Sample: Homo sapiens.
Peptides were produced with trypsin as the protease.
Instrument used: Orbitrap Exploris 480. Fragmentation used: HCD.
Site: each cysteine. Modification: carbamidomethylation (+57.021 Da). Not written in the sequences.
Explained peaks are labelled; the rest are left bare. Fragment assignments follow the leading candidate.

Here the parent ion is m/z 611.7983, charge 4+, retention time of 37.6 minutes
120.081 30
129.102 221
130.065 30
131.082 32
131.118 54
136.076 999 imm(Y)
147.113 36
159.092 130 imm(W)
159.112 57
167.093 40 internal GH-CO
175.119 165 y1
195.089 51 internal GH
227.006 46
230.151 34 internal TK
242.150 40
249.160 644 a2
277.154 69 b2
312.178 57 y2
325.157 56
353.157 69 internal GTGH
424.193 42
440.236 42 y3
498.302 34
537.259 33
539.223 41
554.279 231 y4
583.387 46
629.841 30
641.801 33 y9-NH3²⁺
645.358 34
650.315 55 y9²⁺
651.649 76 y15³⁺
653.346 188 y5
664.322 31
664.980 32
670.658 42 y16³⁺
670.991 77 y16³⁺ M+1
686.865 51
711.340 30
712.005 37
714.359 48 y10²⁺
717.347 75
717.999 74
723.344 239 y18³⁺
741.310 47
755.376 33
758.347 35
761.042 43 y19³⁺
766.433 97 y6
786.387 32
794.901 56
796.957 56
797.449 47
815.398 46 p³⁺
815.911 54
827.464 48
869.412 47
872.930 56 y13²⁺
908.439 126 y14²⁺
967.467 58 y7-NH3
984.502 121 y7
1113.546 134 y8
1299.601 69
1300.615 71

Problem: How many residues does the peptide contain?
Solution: Its length is 20 residues.

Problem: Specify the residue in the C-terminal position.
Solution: That is arginine (R).

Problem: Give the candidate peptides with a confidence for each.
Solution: YIGTGHADTTKWEW[Dioxidation]LVNQHR (probable, 90%)